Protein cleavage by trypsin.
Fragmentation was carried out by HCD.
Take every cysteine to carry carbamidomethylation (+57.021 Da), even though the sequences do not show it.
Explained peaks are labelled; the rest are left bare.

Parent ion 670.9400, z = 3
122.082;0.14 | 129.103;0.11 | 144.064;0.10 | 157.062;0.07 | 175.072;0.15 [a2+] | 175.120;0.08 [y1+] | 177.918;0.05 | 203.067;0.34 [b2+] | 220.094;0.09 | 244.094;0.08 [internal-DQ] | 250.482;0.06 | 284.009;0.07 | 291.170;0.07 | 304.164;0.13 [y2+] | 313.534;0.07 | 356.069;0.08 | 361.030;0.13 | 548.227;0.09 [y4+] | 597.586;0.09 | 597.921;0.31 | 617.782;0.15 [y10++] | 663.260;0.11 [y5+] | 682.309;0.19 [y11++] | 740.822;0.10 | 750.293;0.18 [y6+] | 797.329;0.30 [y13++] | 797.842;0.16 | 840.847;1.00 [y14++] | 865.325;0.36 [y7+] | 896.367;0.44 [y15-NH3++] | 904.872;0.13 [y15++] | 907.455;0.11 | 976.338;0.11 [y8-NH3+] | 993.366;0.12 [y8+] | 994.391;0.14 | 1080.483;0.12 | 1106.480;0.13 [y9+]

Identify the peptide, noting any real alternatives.
SDQSDDEKIQN(+0.98)SDDEER, very high, 98%

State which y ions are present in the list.
y1, y2, y4, y5, y6, y7, y8, y9, y10, y11, y13, y14 and y15.

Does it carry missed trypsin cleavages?
1 missed, following K8.

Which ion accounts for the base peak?
The ion y14++ gives the peak at m/z 840.847; it corresponds to the last 14 residues (SDDEKIQNSDDEER), charge 2+.

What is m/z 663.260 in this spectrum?
What appears at m/z 663.260 is y5+, namely the last 5 residues (DDEER), charge 1+.